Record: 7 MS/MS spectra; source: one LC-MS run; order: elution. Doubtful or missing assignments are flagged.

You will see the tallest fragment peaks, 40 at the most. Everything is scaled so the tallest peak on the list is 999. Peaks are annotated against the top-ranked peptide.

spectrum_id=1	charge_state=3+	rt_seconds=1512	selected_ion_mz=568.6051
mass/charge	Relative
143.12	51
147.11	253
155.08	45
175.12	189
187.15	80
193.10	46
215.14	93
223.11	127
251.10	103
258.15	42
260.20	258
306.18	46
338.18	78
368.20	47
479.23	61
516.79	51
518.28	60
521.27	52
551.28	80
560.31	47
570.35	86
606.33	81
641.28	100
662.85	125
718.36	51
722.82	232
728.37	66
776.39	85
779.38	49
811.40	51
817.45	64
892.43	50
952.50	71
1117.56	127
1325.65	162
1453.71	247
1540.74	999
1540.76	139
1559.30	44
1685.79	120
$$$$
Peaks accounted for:
- y(1), 147.11
- a(2), 223.11
- b(2), 251.10
- EK internal, 258.15
- y(2), 260.20
- K[+14.0157]Y internal, 306.18
- y(4), 518.28
- y(10)(2+), 662.85
- y(11)-18(2+), 718.36
- b(11)(2+), 722.82
- y(7), 952.50
- y(11), 1453.71
- y(12), 1540.74
Shortlist:
1. YSEKEDK[+14.0157]YEEEIK | 55%
2. YSEKEDKYE[+14.0157]EEIK | 15%
3. YSEK[+14.0157]EDKYEEEIK | 10%
These differ only in where the modification sits.

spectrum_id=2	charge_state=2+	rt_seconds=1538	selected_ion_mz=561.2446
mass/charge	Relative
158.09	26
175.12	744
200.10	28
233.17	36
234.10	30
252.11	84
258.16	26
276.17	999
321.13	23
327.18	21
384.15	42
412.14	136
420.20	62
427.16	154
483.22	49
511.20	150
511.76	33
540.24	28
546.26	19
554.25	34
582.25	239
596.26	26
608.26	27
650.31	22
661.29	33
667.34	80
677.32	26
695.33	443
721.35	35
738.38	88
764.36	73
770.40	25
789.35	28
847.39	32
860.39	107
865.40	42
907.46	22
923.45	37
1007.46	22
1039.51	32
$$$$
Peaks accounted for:
- y(1)-17, 158.09
- y(1), 175.12
- b(3)-18, 234.10
- b(3), 252.11
- y(2)-18, 258.16
- y(2), 276.17
- a(4), 384.15
- b(4), 412.14
- y(3), 427.16
- y(4), 540.24
- a(6), 554.25
- b(6), 582.25
- a(7), 667.34
- b(7)-18, 677.32
- b(7), 695.33
Shortlist:
1. GGHC[+57.0215]VALC[+47.9847]TR | 90%
Modified residues: carbamidomethylation on C4 and trioxidation on C8
Monoisotopic mass: 1120.4754 Da
Error: -0.6 ppm
Backbone bonds with an ion: 6 of 9

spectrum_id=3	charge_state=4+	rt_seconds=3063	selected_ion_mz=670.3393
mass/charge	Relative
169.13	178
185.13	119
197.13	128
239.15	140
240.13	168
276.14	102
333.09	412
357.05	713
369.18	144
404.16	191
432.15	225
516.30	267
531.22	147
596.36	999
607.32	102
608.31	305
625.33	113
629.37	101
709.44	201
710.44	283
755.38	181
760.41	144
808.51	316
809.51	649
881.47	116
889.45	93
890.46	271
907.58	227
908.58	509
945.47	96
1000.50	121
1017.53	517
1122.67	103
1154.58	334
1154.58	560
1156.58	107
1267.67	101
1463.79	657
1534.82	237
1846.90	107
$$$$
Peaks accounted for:
- b(2)-18, 239.15
- b(2)-17, 240.13
- PDGV internal, 369.18
- y(5), 516.30
- b(6)-18, 607.32
- b(6)-17, 608.31
- b(6), 625.33
- y(6), 629.37
- b(7)-17, 755.38
- y(7), 760.41
- y(8), 889.45
- y(17)-17(2+), 945.47
- y(9)-17, 1000.50
- y(9), 1017.53
- y(10), 1154.58
- y(11), 1267.67
- y(13), 1463.79
- y(14), 1534.82
Shortlist:
1. QKPDGVFQEDAPVIHQEMIGGLRN | 90%
Modified residues: none
Monoisotopic mass: 2677.3282 Da
Error: -0.1 ppm
Backbone bonds with an ion: 10 of 23

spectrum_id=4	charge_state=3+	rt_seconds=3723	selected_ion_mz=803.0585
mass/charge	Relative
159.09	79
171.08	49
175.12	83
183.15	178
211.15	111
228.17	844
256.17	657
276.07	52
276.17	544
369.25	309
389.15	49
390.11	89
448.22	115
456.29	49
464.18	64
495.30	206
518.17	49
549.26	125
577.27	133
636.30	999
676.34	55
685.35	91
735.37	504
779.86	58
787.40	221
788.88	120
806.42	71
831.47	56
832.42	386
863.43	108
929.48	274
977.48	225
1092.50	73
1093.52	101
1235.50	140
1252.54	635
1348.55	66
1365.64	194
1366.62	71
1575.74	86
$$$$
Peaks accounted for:
- y(1), 175.12
- PL-28 internal, 183.15
- PL internal, 211.15
- a(2), 228.17
- b(2), 256.17
- C[+57.0215]D internal, 276.07
- y(2), 276.17
- b(3), 369.25
- IC[+57.0215]D internal, 389.15
- C[+57.0215]DN internal, 390.11
- y(4), 448.22
- b(4), 456.29
- b(5)-18, 495.30
- C[+57.0215]DNQ internal, 518.17
- y(5), 549.26
- y(6), 636.30
- y(7), 735.37
- y(14)-17(2+), 779.86
- b(8), 832.42
- y(8), 863.43
- b(9), 929.48
- y(9), 977.48
- y(10), 1092.50
- y(11)-17, 1235.50
- y(11), 1252.54
- y(12), 1365.64
- y(14), 1575.74
Shortlist:
1. [+57.0215]-VVISGFGDPLIC[+57.0215]DNQVSTGDTR | 75%

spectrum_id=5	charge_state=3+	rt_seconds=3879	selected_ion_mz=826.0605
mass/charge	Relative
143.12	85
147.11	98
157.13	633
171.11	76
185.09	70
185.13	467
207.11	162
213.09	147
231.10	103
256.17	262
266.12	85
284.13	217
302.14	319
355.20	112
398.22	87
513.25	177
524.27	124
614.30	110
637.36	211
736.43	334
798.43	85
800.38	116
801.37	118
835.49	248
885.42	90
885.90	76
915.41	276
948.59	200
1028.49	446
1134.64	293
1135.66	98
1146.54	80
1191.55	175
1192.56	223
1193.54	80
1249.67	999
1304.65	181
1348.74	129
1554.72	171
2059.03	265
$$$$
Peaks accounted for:
- y(1), 147.11
- a(2), 157.13
- b(2), 185.13
- b(3), 256.17
- y(3), 398.22
- y(4), 513.25
- y(5), 614.30
- y(6), 800.38
- y(14)(2+), 885.90
- y(7), 915.41
- y(8), 1028.49
- y(19)(2+), 1146.54
- y(9), 1191.55
- y(10), 1304.65
- y(12), 1554.72
Shortlist:
1. AIAYSSLSQ[+0.9840]SYLYIDWTDNHK | 70%

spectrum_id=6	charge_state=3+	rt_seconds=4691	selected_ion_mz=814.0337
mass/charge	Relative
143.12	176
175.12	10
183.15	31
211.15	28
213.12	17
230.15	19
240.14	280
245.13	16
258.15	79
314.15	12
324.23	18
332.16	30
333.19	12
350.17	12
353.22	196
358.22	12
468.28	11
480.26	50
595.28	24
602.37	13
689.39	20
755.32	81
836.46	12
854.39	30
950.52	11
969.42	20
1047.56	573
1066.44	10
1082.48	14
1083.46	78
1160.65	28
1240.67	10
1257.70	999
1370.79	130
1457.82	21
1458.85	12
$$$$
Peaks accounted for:
- y(1), 175.12
- y(2)-17, 245.13
- y(3), 333.19
- y(4), 480.26
- y(5), 595.28
- y(6), 755.32
- y(7), 854.39
- y(9), 1082.48
Shortlist:
1. FSTMPFLFC[+57.0215]NINNVC[+57.0215]N[+0.9840]FASR | 75%
2. FTTMPFLFC[+57.0215]NVNDVC[+57.0215]NFASR | 15%
More than one peptide fits the precursor and some of the fragments.

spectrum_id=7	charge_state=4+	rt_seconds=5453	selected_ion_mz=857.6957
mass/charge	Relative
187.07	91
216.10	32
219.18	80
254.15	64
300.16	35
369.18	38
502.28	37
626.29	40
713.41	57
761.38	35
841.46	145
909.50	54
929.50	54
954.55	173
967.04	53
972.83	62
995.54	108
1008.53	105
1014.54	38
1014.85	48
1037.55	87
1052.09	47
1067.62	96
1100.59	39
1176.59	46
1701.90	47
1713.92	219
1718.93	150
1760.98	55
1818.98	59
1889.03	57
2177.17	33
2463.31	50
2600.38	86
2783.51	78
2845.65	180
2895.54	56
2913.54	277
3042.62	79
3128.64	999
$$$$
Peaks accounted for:
- b(2), 187.07
- SQ internal, 216.10
- b(3), 300.16
- b(4)-18, 369.18
- y(5), 502.28
- b(14)-18(2+), 761.38
- y(8), 841.46
- y(16)(2+), 909.50
- y(9), 954.55
- y(18)(2+), 995.54
- y(27)(3+), 1014.54
- y(19)(2+), 1052.09
- y(10), 1067.62
- y(15)-17, 1701.90
- y(15), 1718.93
- y(17), 1889.03
- y(22), 2463.31
- y(23), 2600.38
- y(26)-18, 2895.54
- y(26), 2913.54
- y(28), 3128.64
Shortlist:
1. EGISQEALHTQMLTAVQEISH[+57.0215]LIEPLANAAR | 65%
2. EGISQEALHTQMLTAVQE[+57.0215]ISHLIEPLANAAR | 5%
These differ only in where the modification sits.

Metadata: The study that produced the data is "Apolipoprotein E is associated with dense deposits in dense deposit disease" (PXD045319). Species of origin: Homo sapiens. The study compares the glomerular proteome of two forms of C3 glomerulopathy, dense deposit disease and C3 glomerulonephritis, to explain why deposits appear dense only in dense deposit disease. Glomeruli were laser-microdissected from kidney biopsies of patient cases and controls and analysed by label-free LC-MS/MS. The peptides result from digestion with trypsin.